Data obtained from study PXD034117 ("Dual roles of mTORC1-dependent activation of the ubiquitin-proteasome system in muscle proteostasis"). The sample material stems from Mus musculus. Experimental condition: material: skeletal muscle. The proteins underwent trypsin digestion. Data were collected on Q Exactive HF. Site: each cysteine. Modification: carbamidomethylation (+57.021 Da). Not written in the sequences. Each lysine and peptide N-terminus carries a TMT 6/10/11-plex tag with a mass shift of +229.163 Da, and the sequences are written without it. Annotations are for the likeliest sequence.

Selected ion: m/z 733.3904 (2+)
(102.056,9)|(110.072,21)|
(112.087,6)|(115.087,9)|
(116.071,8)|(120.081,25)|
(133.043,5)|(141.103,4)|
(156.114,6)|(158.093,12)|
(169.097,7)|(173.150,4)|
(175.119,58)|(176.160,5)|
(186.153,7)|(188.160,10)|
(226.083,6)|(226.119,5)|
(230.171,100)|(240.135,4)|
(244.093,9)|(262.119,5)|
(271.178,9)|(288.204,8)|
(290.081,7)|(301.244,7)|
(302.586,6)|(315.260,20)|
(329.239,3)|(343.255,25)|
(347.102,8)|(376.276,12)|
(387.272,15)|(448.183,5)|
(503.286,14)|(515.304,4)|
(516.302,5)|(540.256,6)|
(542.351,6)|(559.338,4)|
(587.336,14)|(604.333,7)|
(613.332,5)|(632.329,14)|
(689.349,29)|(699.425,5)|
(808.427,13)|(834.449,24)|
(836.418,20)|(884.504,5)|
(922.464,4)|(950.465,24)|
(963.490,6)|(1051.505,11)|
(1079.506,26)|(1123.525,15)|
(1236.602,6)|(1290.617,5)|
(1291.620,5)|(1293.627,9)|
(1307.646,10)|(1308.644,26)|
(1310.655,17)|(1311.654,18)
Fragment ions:
102.06  imm. E
112.09  imm. R-NH3
120.08  imm. F
133.04  imm. C(cam)
158.09  y1-NH3
175.12  y1
226.08  internal NE-H2O
230.17  cleaved tag
244.09  internal NE
262.12  internal FN
271.18  y2-NH3
288.20  y2
290.08  internal CE
315.26  a1
343.26  b1
347.10  internal CEG
387.27  y3
448.18  internal EGFN
503.29  b2
604.33  a3
613.33  y5-NH3
632.33  b3
689.35  b4
808.43  a5
834.45  y7
836.42  b5
922.46  a6
950.47  b6
963.49  y8
1051.51  a7
1079.51  b7
1123.53  y9
Match: LCEGFNEVLR - 99%
Modifications: only the fixed ones | Backbone bonds with an ion: 9 of 9 | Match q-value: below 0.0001